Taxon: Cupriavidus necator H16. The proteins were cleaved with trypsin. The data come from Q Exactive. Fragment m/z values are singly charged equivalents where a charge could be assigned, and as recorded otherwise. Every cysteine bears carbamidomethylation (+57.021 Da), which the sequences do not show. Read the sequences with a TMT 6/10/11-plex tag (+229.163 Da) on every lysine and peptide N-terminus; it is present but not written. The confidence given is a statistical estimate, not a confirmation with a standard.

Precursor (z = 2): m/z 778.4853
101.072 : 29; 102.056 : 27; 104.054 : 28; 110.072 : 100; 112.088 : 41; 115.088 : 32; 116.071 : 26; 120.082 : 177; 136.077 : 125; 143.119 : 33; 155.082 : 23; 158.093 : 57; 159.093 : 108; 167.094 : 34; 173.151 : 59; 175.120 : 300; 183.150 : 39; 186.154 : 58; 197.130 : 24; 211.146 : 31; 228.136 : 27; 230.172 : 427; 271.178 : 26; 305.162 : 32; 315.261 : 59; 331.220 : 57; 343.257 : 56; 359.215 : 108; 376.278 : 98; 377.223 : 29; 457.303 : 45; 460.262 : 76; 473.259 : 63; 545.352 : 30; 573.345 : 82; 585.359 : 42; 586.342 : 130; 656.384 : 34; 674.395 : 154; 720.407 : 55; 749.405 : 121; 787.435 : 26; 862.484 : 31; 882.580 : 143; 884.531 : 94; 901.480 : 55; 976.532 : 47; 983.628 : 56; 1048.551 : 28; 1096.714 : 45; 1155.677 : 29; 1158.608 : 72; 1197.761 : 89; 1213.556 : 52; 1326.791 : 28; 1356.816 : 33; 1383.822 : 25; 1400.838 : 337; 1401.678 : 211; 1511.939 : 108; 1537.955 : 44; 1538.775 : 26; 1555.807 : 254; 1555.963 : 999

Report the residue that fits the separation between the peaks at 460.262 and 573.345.
The difference is 113.083, which corresponds to leucine or isoleucine (L/I), residue mass 113.084.

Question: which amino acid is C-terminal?
Arginine (R)

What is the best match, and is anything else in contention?
ETLTPLITGLIR
Confidence in the match: 99%

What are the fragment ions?
102.056 imm(E), 112.088 imm(R-NH3), 158.093 y1-NH3, 175.120 y1, 230.172 whole tag, 271.178 y2-NH3, 331.220 a1, 359.215 b1, 460.262 b2, 545.352 a3, 573.345 b3, 656.384 b4-H2O, 674.395 b4, 882.580 y8, 884.531 b6, 983.628 y9, 1096.714 y10, 1155.677 b9, 1197.761 y11, 1555.963 p

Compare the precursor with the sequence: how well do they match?
Error +0.8 ppm vs. calculated m/z 778.4847.

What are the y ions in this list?
y1, y8, y9, y10 and y11.